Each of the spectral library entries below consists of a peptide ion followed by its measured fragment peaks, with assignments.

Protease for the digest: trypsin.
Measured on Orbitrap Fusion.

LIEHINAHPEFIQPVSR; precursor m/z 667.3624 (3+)
<pre>
- (173.452, 244)
- (175.118, 120) y1
- (187.144, 246)
- (199.180, 572) a2
- (201.123, 170)
- (227.103, 163)
- (227.174, 168) b2
- (230.113, 976)
- (343.198, 328)
- (359.029, 232)
- (374.172, 118) int. PEF
- (444.228, 189)
- (450.756, 164)
- (458.273, 464) y4
- (493.279, 172) b4
- (501.267, 138)
- (536.793, 659) y9++
- (548.961, 183) y14+++
- (560.631, 292)
- (578.305, 129)
- (585.972, 140)
- (586.322, 323) y5
- (591.968, 138) y15+++
- (592.308, 232) y15+++ isotope
- (606.348, 142)
- (609.825, 122)
- (613.859, 782)
- (614.359, 1000)
- (615.305, 207)
- (640.827, 136)
- (659.318, 141)
- (661.343, 121)
- (674.333, 123)
- (697.863, 243) y12++
- (699.412, 129) y6
- (702.342, 237)
- (708.366, 172)
- (718.379, 369)
- (718.881, 408)
- (743.890, 155)
- (746.365, 267)
- (754.404, 388) y13++
- (768.906, 220)
- (781.384, 125)
- (791.437, 215) b7
- (813.483, 522)
- (815.401, 198)
- (822.934, 589) y14++
- (840.440, 401)
- (842.440, 170)
- (846.477, 511) y7
- (847.500, 130)
- (859.460, 129)
- (878.443, 208) y15-H2O++
- (884.518, 658)
- (887.455, 865) y15++
- (900.500, 149) a8
- (928.498, 348) b8
- (975.524, 266) y8
- (997.601, 570)
- (998.606, 604)
- (999.622, 167)
- (1072.575, 937) y9
- (1105.554, 138)
</pre>
Chance of being right: 0.99

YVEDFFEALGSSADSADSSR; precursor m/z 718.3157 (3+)
<pre>
- (173.091, 75)
- (173.454, 194)
- (175.119, 128) y1
- (181.702, 83)
- (185.127, 98) int. AL
- (187.143, 92)
- (199.180, 204)
- (235.144, 712) a2
- (245.077, 144) int. ED
- (247.111, 145)
- (255.663, 114)
- (263.138, 160) b2
- (283.146, 134)
- (348.158, 109)
- (349.182, 298) y3
- (464.205, 165) y4
- (482.927, 90)
- (483.425, 114)
- (483.511, 161)
- (511.222, 115) y11-H2O++
- (535.250, 193) y5
- (550.814, 117)
- (590.667, 161)
- (622.280, 490) y6
- (654.280, 132) b5
- (677.017, 164)
- (677.363, 139)
- (713.394, 134)
- (737.306, 1000) y7
- (760.920, 115)
- (804.461, 263)
- (808.341, 641) y8
- (815.140, 112)
- (830.496, 120)
- (852.395, 123)
- (853.126, 204)
- (860.997, 290)
- (881.016, 131)
- (895.376, 468) y9
- (930.381, 197) b7
- (934.530, 301)
- (957.490, 136)
- (982.402, 323) y10
- (1001.429, 462) b8
- (1003.407, 178)
- (1021.422, 317) y11-H2O
- (1039.427, 896) y11
- (1484.392, 112)
</pre>
Chance of being right: 0.99

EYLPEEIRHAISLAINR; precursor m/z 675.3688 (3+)
<pre>
- (173.453, 54)
- (173.462, 15)
- (175.119, 24) y1
- (199.108, 13) int. PE-CO
- (201.124, 25) int. IS
- (227.101, 13) int. PE
- (229.119, 26)
- (247.108, 26)
- (265.118, 164) a2
- (275.102, 44) b2-H2O
- (293.113, 170) b2
- (342.203, 16)
- (356.147, 16) int. PEE
- (388.188, 13) b3-H2O
- (402.246, 14) y3
- (417.216, 24)
- (441.276, 12)
- (473.286, 30) y4
- (473.758, 21)
- (474.268, 10)
- (500.285, 11)
- (508.272, 10)
- (517.276, 15)
- (540.307, 231) y14+++
- (550.334, 12)
- (573.818, 10)
- (575.291, 15) b9-H2O++
- (578.002, 50) y15+++
- (586.369, 16) y5
- (609.337, 12)
- (610.805, 20) b10-H2O++
- (625.319, 15)
- (632.388, 50) y11++
- (640.352, 12)
- (665.364, 17)
- (669.366, 64) parent-H2O+++
- (673.400, 83) y6
- (696.907, 62) y12++
- (710.347, 11)
- (711.359, 13) b12-NH3++
- (747.668, 14)
- (752.915, 11) y13-NH3++
- (761.429, 79) y13++
- (778.446, 17)
- (786.484, 41) y7
- (792.439, 11)
- (801.443, 46) y14-NH3++
- (809.957, 1000) y14++
- (833.424, 18)
- (857.520, 18) y8
- (866.498, 164) y15++
- (893.479, 14)
- (908.469, 15)
- (946.504, 16)
- (948.020, 10)
- (994.582, 15) y9
- (1008.507, 36)
- (1009.526, 19)
- (1121.584, 15)
- (1236.609, 11)
</pre>
Chance of being right: 0.99